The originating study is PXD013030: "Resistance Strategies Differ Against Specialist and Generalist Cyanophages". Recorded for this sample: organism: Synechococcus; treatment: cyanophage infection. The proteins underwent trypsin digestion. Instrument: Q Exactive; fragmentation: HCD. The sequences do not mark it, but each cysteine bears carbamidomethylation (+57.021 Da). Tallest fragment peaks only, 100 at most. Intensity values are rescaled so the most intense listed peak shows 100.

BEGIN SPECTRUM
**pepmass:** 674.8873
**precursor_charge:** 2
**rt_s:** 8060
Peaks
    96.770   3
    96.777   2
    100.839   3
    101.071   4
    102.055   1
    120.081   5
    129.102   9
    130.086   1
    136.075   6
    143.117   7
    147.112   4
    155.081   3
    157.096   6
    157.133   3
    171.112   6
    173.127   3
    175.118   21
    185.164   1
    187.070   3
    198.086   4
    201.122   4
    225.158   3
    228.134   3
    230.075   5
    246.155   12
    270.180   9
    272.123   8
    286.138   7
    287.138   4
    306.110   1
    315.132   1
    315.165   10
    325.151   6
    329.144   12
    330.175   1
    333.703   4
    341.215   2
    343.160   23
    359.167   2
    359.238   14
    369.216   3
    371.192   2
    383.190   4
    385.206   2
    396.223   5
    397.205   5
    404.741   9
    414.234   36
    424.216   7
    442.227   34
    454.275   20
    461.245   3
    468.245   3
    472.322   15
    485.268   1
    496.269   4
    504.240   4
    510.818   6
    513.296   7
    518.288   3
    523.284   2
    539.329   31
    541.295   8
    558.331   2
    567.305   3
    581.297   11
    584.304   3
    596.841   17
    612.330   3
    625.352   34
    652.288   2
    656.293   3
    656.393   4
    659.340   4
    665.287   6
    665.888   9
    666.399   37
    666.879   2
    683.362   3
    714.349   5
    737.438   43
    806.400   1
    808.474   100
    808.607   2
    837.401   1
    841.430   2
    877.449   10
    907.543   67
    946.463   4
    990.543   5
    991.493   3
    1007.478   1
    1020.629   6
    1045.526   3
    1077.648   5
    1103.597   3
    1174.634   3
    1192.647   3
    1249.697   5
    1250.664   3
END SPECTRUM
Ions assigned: nothing assigned
Putative IDs: not identified
Neutral mass: 1347.760 Da